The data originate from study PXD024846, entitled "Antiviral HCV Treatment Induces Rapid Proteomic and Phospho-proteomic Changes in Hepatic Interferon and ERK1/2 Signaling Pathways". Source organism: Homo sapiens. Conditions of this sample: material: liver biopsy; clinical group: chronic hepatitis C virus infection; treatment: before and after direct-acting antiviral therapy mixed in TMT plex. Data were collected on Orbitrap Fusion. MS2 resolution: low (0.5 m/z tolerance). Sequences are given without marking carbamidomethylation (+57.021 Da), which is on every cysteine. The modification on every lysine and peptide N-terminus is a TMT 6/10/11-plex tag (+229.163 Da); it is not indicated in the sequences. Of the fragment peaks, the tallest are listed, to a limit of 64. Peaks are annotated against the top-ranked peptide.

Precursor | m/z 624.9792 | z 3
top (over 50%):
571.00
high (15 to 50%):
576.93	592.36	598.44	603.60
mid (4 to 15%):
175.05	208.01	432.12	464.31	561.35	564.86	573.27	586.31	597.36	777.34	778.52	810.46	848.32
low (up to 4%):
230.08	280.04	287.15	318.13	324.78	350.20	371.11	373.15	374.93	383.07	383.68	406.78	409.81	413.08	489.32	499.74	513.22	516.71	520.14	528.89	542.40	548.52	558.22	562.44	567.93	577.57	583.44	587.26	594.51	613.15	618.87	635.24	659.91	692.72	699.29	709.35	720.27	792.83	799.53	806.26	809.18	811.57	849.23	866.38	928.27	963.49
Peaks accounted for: {"p-H3PO4 3+": 592.36, "b8 2+": 576.93, "y8": 848.32, "b6-H3PO4 2+": 464.31, "y7": 777.34, "y1": 175.05, "y9": 963.49, "y6": 720.27, "b5-H3PO4 2+": 406.78, "b4-H3PO4 2+": 350.20, "y8 iso1": 849.23, "b4-H3PO4": 699.29}
Best match: M[Oxidation]RPS[Phospho]LDAGFPTVTR (confident)
Formula: C75[13C]4H131N21[15N]O26PS; Monoisotopic mass: 1871.9168 Da; Explained intensity: 28%; Backbone bonds with an ion: 5 of 13; Source protein: SH3 and multiple ankyrin repeat domains protein 2 (SHANK2, Q9UPX8); Protein positions: 1253-1266; Species: Homo sapiens; Order not fixed by the main ion series: M1-L5, F9-T13